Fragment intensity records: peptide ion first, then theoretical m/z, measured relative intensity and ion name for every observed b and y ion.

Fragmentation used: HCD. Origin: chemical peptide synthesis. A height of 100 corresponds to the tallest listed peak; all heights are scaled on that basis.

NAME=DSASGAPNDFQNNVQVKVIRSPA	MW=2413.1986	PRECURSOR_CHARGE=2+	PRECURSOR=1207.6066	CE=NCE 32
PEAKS
(963.513,100) "y17^2"
(770.488,47) "y7"
(543.325,45) "y5"
(642.393,43) "y6"
(997.615,34) "y9"
(430.241,30) "y4"
(869.557,27) "y8"
(489.194,15) "b6"
(1210.727,14) "y11"
(999.032,14) "y18^2"
(1150.093,13) "y22^2"
(1324.770,12) "y12"
(1096.684,11) "y10"
(1071.040,11) "b20^2"
(1071.059,11) "y20^2"
(800.452,11) "y14^2"
(1027.542,10) "y19^2"
(857.965,7) "y15^2"
(1106.577,6) "y21^2"
(1452.828,6) "y13"
(187.108,6) "y2"
(418.157,6) "b5"
(274.140,4) "y3"
(274.103,4) "b3"
(1114.556,3) "b21^2"
(203.066,3) "b2"
(726.918,3) "y13^2"
(815.317,3) "b9"

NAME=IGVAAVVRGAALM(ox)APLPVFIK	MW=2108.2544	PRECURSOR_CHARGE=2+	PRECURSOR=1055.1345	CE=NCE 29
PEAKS
(603.386,100) "y5"
(1506.882,89) "b16"
(407.265,60) "y3"
(1296.746,54) "b14"
(648.876,31) "b14^2"
(1078.673,29) "b12"
(813.523,26) "y7"
(1225.708,25) "b13"
(852.005,20) "b18^2"
(1703.004,20) "b18"
(753.945,19) "b16^2"
(147.113,18) "y1"
(697.403,18) "b15^2"
(894.552,16) "b10"
(965.589,16) "b11"
(613.358,15) "b13^2"
(884.560,15) "y8"
(260.197,15) "y2"
(766.493,13) "b8"
(1343.776,12) "y13"
(412.255,11) "b5"
(982.082,10) "b20^2"
(1850.072,9) "b19"
(1963.156,8) "b20"
(1031.596,7) "y9"
(1286.754,7) "y12"
(511.324,7) "b6"

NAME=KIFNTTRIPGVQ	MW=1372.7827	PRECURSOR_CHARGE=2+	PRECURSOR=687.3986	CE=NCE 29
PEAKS
(147.076,100) "y1"
(1132.611,47) "y10"
(614.364,34) "b11^2"
(400.219,33) "y4"
(985.543,20) "y9"
(871.500,18) "y8"
(1245.695,14) "y11"
(1227.721,13) "b11"
(974.578,12) "b8"
(242.186,12) "b2"
(770.452,11) "y7"
(246.145,10) "y2"
(564.830,10) "b10^2"
(669.404,8) "y6"
(389.255,6) "b3"
(861.494,5) "b7"
(623.351,4) "y11^2"
(536.319,3) "b9^2"
(566.809,3) "y10^2"
(604.345,2) "b5"

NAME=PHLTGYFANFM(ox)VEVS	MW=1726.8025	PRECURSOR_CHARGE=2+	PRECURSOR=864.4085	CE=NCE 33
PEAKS
(1001.484,100) "b9"
(574.780,94) "b10^2"
(235.119,73) "b2"
(501.246,65) "b9^2"
(648.298,59) "b11^2"
(1148.552,51) "b10"
(887.441,45) "b8"
(669.336,44) "b6"
(816.404,37) "b7"
(1295.588,35) "b11"
(205.118,22) "y2"
(348.203,18) "b3"
(444.224,16) "b8^2"
(106.050,11) "y1"
(697.832,11) "b12^2"
(449.251,10) "b4"
(1394.656,8) "b12"
(506.272,7) "b5"
(1523.699,7) "b13"

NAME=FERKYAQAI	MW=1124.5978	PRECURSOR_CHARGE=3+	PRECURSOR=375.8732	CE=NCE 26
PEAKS
(132.102,100) "y1"
(497.759,77) "b8^2"
(462.240,32) "b7^2"
(795.415,28) "b6"
(398.211,27) "b6^2"
(203.139,22) "y2"
(277.118,14) "b2"
(433.219,11) "b3"
(724.378,8) "b5"
(362.692,8) "b5^2"
(561.314,5) "b4"

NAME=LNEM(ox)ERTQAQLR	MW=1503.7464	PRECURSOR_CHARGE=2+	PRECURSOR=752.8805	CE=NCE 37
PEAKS
(175.119,100) "y1"
(436.757,73) "y7^2"
(228.134,57) "b2"
(716.405,56) "y6"
(615.357,38) "y5"
(357.177,30) "b3"
(487.299,22) "y4"
(288.203,22) "y2"
(416.262,18) "y3"
(501.278,17) "y8^2"
(574.796,10) "y9^2"

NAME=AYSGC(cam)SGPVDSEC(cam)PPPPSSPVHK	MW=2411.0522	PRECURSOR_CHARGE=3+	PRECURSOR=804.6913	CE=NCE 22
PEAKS
(521.788,100) "y10^2"
(1089.483,42) "y21^2"
(235.108,21) "b2"
(945.515,19) "y9"
(1042.568,18) "y10"
(1370.499,16) "b13"
(848.462,15) "y8"
(937.441,15) "y18^2"
(1045.967,15) "y20^2"
(893.925,14) "y17^2"
(601.803,11) "y11^2"
(473.261,10) "y9^2"
(1017.456,9) "y19^2"
(322.140,8) "b3"
(865.414,8) "y16^2"
(767.354,7) "y14^2"
(751.410,6) "y7"
(424.735,6) "y8^2"
(539.192,6) "b5"
(1210.468,6) "b12"
(879.367,5) "b9"
(709.840,4) "y13^2"
(626.224,3) "b6"
(994.393,3) "b10"
(683.245,2) "b7"
(284.172,2) "y2"
(379.161,2) "b4"
(147.113,2) "y1"
(480.293,1) "y4"
(1202.599,1) "y11"
(567.325,1) "y5"

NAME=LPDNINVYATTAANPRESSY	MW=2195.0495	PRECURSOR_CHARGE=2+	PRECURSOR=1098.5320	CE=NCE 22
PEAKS
(1430.655,100) "y13"
(738.342,99) "y6"
(766.409,81) "b7"
(1196.554,65) "y11"
(1267.591,64) "y12"
(553.298,55) "b5"
(1041.990,53) "y19^2"
(852.385,52) "y7"
(1095.506,42) "y10"
(923.422,42) "y8"
(440.214,36) "b4"
(1007.995,35) "b19^2"
(994.459,35) "y9"
(1643.766,34) "y15"
(929.473,34) "b8"
(1000.510,24) "b9"
(1458.722,22) "b14"
(667.341,20) "b6"
(920.963,18) "b17^2"
(964.479,17) "b18^2"
(1529.723,15) "y14"
(1101.557,15) "b10"
(1344.679,14) "b13"
(326.171,9) "b3"
(1273.642,9) "b12"
(1202.605,7) "b11"
(993.464,6) "y18^2"
(211.144,5) "b2"
(641.289,4) "y5"

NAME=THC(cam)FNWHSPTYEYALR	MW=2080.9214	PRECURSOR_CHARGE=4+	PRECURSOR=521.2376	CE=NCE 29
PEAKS
(522.303,100) "y4"
(359.240,60) "y3"
(634.767,46) "b10^2"
(239.114,34) "b2"
(175.119,26) "y1"
(651.346,26) "y5"
(288.203,24) "y2"
(535.717,22) "b8^2"
(780.820,16) "b12^2"
(716.299,11) "b11^2"
(261.655,7) "y4^2"
(1070.426,7) "b8"
(399.145,7) "b3"
(492.201,4) "b7^2"
(814.409,3) "y6"
(983.394,3) "b7"
(846.335,3) "b6"
(575.237,3) "b13^3"

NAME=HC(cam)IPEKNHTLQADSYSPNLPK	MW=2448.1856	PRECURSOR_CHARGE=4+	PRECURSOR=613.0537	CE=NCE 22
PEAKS
(655.377,100) "y6"
(515.581,89) "b13^3"
(568.345,82) "y5"
(816.383,57) "b14^2"
(544.591,52) "b14^3"
(627.956,42) "b16^3"
(818.441,39) "y7"
(244.166,39) "y2"
(905.473,32) "y8"
(453.559,32) "b11^3"
(772.867,31) "b13^2"
(328.192,29) "y6^2"
(715.354,25) "b12^2"
(477.238,24) "b12^3"
(897.915,22) "b15^2"
(598.946,20) "b15^3"
(284.676,19) "y5^2"
(736.016,18) "b19^3"
(409.724,17) "y7^2"
(615.806,17) "b10^2"
(679.835,17) "b11^2"
(941.431,16) "b16^2"
(1020.500,16) "y9"
(1091.537,8) "y10"
(698.322,8) "b18^3"
(610.301,7) "y11^2"
(411.181,5) "b3"
(147.113,4) "y1"